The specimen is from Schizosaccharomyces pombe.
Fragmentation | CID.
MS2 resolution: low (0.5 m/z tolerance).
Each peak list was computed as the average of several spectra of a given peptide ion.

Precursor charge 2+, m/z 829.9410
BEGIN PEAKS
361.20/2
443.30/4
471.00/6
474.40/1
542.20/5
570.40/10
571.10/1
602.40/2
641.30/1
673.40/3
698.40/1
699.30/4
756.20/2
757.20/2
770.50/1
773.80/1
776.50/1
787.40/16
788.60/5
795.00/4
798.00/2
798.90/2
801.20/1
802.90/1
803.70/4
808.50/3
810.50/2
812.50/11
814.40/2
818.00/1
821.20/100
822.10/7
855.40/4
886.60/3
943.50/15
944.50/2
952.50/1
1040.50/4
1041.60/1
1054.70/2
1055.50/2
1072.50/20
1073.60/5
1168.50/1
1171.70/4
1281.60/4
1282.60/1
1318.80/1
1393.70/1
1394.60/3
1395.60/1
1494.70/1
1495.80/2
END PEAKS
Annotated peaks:
y3 +ITK: 361.20
y5 +QL: 602.40
y6 +A: 673.40
y7 +N: 787.40
y8 +V: 886.60
y9 +G: 943.50
y10 +E: 1072.50
y11 +V: 1171.70
b5-NH3: 570.40
b6-NH3: 699.30
b8-NH3: 855.40
b10-NH3: 1040.50
b12-NH3: 1281.60
b13-H2O: 1393.70
b13-NH3: 1394.60
prec-H2O 2+: 821.20
y7 iso1: 788.60
y9 iso1: 944.50
b10-NH3 iso1: 1041.60
y10 iso1: 1073.60
b12-NH3 iso1: 1282.60
b13-NH3 iso1: 1395.60
Possible peptides:
1. QPDFVEGVNAQLITK (confident)
PTMs: none
Formula: C74H119N19O24
Theoretical neutral mass: 1657.8675 Da
Explained intensity: 73%
Backbone bonds with an ion: 8 of 14
From protein: Small ribosomal subunit protein mS47 (snr1, O74802)
Location: 363-377
Residues whose order the peaks leave open: Q1-F4, Q11-L12, I13-K15